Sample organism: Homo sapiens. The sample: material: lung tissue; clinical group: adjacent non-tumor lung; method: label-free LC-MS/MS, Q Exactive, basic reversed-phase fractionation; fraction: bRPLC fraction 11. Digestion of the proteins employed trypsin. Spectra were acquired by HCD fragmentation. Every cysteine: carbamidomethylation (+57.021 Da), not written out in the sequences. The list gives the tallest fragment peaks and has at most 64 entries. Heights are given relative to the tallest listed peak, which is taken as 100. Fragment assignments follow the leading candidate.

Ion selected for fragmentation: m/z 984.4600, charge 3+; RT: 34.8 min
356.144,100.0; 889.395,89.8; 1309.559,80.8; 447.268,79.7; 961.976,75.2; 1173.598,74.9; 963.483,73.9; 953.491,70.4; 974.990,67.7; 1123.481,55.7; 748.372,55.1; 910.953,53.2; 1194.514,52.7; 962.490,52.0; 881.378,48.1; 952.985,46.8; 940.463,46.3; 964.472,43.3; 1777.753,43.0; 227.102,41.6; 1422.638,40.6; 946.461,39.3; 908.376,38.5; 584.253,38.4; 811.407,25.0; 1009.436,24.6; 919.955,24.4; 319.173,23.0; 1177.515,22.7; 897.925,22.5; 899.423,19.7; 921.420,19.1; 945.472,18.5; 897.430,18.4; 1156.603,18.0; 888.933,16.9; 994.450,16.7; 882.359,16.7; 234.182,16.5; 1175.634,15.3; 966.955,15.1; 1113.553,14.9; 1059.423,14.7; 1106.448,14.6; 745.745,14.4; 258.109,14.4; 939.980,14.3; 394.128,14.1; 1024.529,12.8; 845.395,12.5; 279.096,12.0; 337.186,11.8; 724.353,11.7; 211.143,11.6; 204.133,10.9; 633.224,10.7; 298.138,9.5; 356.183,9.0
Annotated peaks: 319.17 [y(3) +GSR], 447.27 [y(4) +K], 748.37 [y(7) +GED], 908.38 [y(8) +C], 1009.44 [y(9) +T], 1123.48 [y(10) +N], 1194.51 [y(11) +A], 1309.56 [y(12) +D], 1422.64 [y(13) +I], 1777.75 [y(16) +PEE], 889.40 [y(16)^2], 994.45 [y(18)^2 +PL], 963.48 [b(8)], 1173.60 [b(10) +PL], 1106.45 [y(10)-NH3], 845.40 [b(7)-NH3], 945.47 [b(8)-H2O], 946.46 [b(8)-NH3], 1156.60 [b(10)-NH3], 211.14 [int PL], 227.10 [int PE], 279.10 [int DY], 356.14 [int PEE], 394.13 [int DDY], 584.25 [int PEEID]
Likeliest peptide: KLDDYLNTPLPEEIDANTCGEDKGSR isolated at M+1 [probable, 90%]
Modifications: only the fixed ones
Chemical formula: C123H196N34O48S
From protein: Chloride intracellular channel protein 5 (CLIC5, Q9NZA1)
Residues: 306-331
Organism: Homo sapiens
Observed mass: 2950.358 Da (M+1 peak)
Residues the ladder does not order: K1-T8, P9-L10, P11-E13, G20-D22, G24-R26